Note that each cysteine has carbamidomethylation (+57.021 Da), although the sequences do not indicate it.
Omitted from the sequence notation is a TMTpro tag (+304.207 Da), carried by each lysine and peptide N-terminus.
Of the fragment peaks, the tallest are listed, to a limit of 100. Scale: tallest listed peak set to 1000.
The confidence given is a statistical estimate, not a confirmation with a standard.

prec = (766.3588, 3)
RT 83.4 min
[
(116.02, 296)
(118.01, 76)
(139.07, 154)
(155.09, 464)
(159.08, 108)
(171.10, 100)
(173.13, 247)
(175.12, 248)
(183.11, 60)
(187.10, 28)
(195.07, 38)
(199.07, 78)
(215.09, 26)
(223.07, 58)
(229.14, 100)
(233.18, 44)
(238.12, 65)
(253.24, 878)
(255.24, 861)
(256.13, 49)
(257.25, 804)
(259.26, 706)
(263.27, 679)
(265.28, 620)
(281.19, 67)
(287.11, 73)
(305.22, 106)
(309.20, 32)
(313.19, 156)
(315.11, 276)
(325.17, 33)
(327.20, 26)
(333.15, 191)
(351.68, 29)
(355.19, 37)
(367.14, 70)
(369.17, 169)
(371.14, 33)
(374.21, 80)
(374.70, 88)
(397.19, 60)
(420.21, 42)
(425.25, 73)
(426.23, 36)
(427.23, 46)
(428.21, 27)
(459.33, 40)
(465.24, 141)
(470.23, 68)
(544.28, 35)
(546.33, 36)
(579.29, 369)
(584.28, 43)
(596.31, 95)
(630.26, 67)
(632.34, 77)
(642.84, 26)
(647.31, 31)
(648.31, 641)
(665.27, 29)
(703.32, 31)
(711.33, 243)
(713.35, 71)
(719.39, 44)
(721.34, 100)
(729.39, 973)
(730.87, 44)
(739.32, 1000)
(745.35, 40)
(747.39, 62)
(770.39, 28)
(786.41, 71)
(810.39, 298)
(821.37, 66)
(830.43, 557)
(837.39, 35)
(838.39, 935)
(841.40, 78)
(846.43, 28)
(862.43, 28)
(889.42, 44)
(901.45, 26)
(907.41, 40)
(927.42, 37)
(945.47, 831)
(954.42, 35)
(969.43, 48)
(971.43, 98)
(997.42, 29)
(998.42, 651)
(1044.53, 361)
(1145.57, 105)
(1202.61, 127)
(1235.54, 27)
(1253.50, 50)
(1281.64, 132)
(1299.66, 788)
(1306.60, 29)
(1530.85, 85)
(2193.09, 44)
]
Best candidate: CNCVCPGTVDTPSLQER
Certainty: high
Elemental formula: C86[13C]7H154N26[15N]2O33S3; Calculated mass: 2296.0571 Da; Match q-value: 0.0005; Observed mass: 2296.055 Da; Residues the ladder does not order: S13-E16
Assignments:
y1 175.12
int(PGT-H2O) 238.12
int(PGT) 256.13
int(CPG) 315.11
b1 465.24
int(PGTVD) 470.23
b2 579.29
y5 632.34
a3 711.33
y13-H2O++ 721.34
y6 729.39
b3 739.32
a4 810.39
b4-NH3 821.37
y7 830.43
b4 838.39
y8 945.47
b5 998.42
y9 1044.53
y10 1145.57
y11 1202.61
b8-H2O 1235.54
y12-H2O 1281.64
y12 1299.66

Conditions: Origin (species): Cricetulus griseus. Experimental condition: run type: fraction series; strain: CHO-K1 GS; material: cells; extract: tryptic peptides, high pH reversed-phase fraction; fraction: fraction 2. Digestion protease: trypsin. The instrument in this experiment was timsTOF Pro.